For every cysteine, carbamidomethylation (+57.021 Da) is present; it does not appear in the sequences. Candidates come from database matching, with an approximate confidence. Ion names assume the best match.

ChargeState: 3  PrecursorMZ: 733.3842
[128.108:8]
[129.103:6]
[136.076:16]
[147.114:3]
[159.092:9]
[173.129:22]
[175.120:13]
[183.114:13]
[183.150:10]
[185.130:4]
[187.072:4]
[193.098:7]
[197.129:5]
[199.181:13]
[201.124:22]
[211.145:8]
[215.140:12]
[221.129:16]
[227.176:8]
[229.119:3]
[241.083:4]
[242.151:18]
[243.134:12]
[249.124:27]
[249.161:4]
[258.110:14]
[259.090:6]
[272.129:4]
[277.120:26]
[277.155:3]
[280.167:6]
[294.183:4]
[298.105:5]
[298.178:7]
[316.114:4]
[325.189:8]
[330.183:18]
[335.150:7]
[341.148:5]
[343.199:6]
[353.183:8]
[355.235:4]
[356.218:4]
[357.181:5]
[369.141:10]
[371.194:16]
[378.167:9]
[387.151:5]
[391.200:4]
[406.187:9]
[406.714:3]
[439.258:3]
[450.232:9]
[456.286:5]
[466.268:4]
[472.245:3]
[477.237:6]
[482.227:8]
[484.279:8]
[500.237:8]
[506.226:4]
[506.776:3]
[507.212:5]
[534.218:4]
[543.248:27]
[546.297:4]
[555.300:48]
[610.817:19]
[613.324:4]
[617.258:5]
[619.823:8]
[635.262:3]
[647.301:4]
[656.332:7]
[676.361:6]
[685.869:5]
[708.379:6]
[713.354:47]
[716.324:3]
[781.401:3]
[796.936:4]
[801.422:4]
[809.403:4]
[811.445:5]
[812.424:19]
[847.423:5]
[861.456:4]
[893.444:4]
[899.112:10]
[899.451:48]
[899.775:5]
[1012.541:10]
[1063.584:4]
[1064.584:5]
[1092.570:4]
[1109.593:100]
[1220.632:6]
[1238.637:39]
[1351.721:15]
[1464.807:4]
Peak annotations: 175.120: y1, 335.150: y2, 406.187: y3, 543.248: y4, 272.129: y4^2+, 656.332: y5, 713.354: y6, 357.181: y6^2+, 812.424: y7, 406.714: y7^2+, 899.451: y8, 450.232: y8^2+, 1012.541: y9, 506.776: y9^2+, 1109.593: y10, 555.300: y10^2+, 1238.637: y11, 619.823: y11^2+, 1351.721: y12, 676.361: y12^2+, 1464.807: y13, 796.936: y15^2+, 861.456: y16^2+, 201.124: b2, 477.237: b4, 847.423: b8, 1092.570: y10-17, 546.297: y10-18^2+, 1220.632: y11-18, 610.817: y11-18^2+, 183.114: b2-18, 330.183: b3-18, 716.324: b7-18, 173.129: a2, 183.150: internal PL-28, 185.130: internal AL, 187.072: internal EG, 199.181: internal LI-28, 211.145: internal PL, 215.140: internal IE-28, 221.129: internal TF-28, 227.176: internal LI, 242.151: internal GAL, 243.134: internal IE, 249.124: internal TF, 258.110: internal EGA, 277.120: internal FE, 280.167: internal PLS-18, 298.105: internal EEG-18, 298.178: internal PLS, 316.114: internal EEG, 355.235: internal GALI, 356.218: internal LIE, 371.194: internal EGAL, 378.167: internal TFE, 387.151: internal EEGA, 507.212: internal TFEE
Hits: {"VTFEEGALIEPLSVGIHACR": "99%"}
Modified residues: only the fixed ones; Elemental formula: C97H156N26O30S; Matched intensity: 77%; Bonds covered: 16 of 19; Source protein: Sorbitol dehydrogenase (SORD, Q00796); Species: Homo sapiens; Observed mass: 2197.131 Da; Order not shown by the fragments: V1-T2, F3-E4, G6-A7

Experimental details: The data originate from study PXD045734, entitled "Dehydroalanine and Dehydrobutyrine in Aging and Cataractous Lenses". The sample is from Homo sapiens. The sample: material: lens fiber cells; extract: urea-insoluble fraction; lens region: inner nucleus. Proteins were subjected to digestion with trypsin. Instrument used: Q Exactive. Fragmentation used: HCD.